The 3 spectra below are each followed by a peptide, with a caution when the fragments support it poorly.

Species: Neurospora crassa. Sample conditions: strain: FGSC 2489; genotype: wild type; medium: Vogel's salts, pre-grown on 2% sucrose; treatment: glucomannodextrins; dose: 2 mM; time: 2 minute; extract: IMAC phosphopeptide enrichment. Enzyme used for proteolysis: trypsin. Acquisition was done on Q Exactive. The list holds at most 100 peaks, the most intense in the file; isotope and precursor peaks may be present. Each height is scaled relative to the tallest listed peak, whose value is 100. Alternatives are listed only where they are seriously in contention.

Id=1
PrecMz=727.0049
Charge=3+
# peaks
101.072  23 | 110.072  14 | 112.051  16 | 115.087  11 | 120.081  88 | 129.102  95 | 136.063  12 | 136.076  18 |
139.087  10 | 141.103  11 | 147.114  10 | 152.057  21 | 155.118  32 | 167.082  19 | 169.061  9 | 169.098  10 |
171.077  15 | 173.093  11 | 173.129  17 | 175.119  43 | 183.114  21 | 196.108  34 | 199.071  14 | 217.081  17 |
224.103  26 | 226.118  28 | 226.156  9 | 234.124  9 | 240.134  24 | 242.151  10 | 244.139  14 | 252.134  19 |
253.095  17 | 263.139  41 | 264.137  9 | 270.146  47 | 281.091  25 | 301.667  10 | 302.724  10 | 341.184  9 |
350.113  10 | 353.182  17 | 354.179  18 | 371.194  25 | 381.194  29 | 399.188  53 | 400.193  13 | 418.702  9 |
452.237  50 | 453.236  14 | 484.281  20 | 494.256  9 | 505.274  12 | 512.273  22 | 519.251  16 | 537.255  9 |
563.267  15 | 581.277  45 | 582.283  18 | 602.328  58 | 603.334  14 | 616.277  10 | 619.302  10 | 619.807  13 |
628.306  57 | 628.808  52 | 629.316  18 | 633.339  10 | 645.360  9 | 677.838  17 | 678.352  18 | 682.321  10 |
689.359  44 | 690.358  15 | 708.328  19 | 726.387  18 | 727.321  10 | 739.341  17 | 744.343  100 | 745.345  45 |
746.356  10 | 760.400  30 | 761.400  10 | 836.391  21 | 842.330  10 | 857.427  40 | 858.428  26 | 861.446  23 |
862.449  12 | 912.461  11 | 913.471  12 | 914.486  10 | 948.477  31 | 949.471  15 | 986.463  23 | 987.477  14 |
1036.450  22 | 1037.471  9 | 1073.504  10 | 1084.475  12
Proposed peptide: KTSIS[Phospho]ANTSNFSTASPATASR, probability 35%; alternatively KTS[Phospho]ISANTSNFSTASPATASR, probability 30%; alternatively KT[Phospho]SISANTSNFSTASPATASR, probability 15%
Protein match: GYF domain-containing protein (NCU09657, Q7S266)
Marked peaks for the leading candidate:
m/z 120.081: immonium F
m/z 175.119: y1
m/z 244.139: y2-H2O
m/z 301.667: y6(2+)
m/z 505.274: y5
m/z 602.328: y6
m/z 603.334: y6 13C
m/z 616.277: b11(2+)
m/z 689.359: y7
m/z 690.358: y7 13C
m/z 760.400: y8
m/z 761.400: y8 13C
m/z 861.446: y9
m/z 862.449: y9 13C
m/z 948.477: y10
m/z 1084.475: b10

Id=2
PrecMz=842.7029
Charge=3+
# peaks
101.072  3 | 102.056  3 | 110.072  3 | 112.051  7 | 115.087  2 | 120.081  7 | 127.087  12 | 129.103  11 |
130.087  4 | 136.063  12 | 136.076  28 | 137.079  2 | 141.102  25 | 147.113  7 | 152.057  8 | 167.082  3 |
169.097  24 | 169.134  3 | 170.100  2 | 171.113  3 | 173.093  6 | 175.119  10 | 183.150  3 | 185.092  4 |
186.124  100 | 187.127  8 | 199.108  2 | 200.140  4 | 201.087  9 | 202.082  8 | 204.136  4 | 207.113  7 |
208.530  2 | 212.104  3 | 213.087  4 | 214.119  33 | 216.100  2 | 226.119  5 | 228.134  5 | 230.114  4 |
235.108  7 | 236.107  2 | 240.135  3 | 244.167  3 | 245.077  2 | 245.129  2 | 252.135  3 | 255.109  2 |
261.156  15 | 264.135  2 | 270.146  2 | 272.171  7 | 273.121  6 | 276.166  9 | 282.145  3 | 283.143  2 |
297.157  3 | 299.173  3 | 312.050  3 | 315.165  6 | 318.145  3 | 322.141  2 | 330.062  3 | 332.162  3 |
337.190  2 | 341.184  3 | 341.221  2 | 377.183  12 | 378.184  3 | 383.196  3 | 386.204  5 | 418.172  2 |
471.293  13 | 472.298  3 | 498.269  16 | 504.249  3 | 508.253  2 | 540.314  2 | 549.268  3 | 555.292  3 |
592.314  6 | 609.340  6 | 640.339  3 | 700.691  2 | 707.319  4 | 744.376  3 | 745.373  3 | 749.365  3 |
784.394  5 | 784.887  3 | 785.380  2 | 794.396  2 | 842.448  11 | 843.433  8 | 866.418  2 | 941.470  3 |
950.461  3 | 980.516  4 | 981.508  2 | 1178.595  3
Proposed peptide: NVYASNLAETDAGTANKS[Phospho]S[Phospho]PLGGK as its M+1 isotope, probability 65%; alternatively NVYAS[Phospho]NLAETDAGTANKSS[Phospho]PLGGK as its M+1 isotope, probability 5%; alternatively NVYASNLAETDAGT[Phospho]ANKSS[Phospho]PLGGK as its M+1 isotope, probability 5%
Marked peaks for the leading candidate:
m/z 102.056: immonium E
m/z 129.103: y1-H2O
m/z 130.087: y1-NH3
m/z 136.076: immonium Y
m/z 137.079: immonium Y 13C
m/z 147.113: y1
m/z 186.124: a2
m/z 187.127: a2 13C
m/z 204.136: y2
m/z 212.104: internal AGT-H2O
m/z 214.119: b2
m/z 228.134: internal LGG
m/z 230.114: internal AGT
m/z 255.109: internal ASN-H2O
m/z 261.156: y3
m/z 273.121: internal ASN
m/z 297.157: internal SNL-H2O
m/z 299.173: internal NLA
m/z 315.165: internal SNL
m/z 322.141: internal YAS
m/z 377.183: b3
m/z 378.184: b3 13C
m/z 386.204: internal ASNL
m/z 471.293: y5
m/z 472.298: y5 13C
m/z 540.314: y6-H3PO4
m/z 707.319: y7-H3PO4
m/z 744.376: b7-H2O
m/z 745.373: b7-H2O 13C

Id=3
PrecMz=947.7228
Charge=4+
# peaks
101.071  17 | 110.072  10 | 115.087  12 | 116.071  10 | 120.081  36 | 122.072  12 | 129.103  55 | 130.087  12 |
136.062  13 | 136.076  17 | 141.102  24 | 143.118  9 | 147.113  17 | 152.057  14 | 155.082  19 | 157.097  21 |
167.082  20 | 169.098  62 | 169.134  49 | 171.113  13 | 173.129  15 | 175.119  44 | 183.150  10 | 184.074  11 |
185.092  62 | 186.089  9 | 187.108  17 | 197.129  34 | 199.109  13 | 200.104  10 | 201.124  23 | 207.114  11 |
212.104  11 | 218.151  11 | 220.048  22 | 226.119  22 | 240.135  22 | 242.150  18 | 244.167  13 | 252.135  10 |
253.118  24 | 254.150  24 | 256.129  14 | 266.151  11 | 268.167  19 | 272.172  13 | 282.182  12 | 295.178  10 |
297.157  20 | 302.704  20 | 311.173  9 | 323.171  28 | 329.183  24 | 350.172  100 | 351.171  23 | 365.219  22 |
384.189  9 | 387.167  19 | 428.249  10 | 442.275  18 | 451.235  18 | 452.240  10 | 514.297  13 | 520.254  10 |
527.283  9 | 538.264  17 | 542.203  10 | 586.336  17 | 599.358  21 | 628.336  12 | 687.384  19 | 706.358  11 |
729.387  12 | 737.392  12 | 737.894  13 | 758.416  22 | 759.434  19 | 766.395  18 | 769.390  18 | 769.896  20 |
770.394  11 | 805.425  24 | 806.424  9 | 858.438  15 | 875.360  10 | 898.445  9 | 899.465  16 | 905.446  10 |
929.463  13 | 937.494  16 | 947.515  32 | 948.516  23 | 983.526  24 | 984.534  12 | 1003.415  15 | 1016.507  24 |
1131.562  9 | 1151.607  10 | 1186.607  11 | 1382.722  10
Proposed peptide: KVPEPTTTT[Phospho]PPPPPPAAATTTEAAPVGLSAETNPLER as its M+1 isotope, probability 50%; alternatively KVPEPTTT[Phospho]TPPPPPPAAATTTEAAPVGLSAETNPLER as its M+1 isotope, probability 15%; alternatively KVPEPT[Phospho]TTTPPPPPPAAATTTEAAPVGLSAETNPLER as its M+1 isotope, probability 10%; alternatively KVPEPTT[Phospho]TTPPPPPPAAATTTEAAPVGLSAETNPLER as its M+1 isotope, probability 10%
Protein match: Phosphoinositide phospholipase C (plc-1, Q7SBR2)
Marked peaks for the leading candidate:
m/z 175.119: y1
m/z 514.297: y4
m/z 628.336: y5
m/z 729.387: y6
m/z 858.438: y7
m/z 929.463: y8
m/z 937.494: b9-H3PO4
m/z 1016.507: y9
m/z 1186.607: y11
m/z 1382.722: y13